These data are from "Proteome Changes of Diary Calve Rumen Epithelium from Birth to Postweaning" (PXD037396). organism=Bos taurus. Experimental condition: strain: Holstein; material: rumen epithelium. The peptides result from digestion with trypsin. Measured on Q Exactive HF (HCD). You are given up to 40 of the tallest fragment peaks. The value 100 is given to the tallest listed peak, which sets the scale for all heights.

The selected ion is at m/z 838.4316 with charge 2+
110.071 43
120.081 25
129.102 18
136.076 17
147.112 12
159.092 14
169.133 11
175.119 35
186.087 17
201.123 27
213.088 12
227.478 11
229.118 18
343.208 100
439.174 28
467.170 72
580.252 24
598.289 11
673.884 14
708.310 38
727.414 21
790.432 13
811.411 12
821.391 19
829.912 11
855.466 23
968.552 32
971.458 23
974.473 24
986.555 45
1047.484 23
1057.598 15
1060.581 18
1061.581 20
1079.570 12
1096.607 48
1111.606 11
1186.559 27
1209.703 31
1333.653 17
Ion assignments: [(175.119, "y1"), (343.208, "y3"), (727.414, "y7"), (855.466, "y8"), (968.552, "y9"), (1096.607, "y10"), (1209.703, "y11"), (673.884, "y12^2+"), (467.170, "b4"), (580.252, "b5"), (708.310, "b6"), (821.391, "b7"), (1333.653, "b12"), (1079.570, "y10-NH3"), (439.174, "a4"), (829.912, "precursor-NH3^2+"), (186.087, "internal-QG"), (213.088, "internal-DP"), (110.071, "imm(H)")]
Proposed sequence: C[+39.9949]SVHLQLQGLVDPAR (0.70)
Neutral mass: 1674.849 Da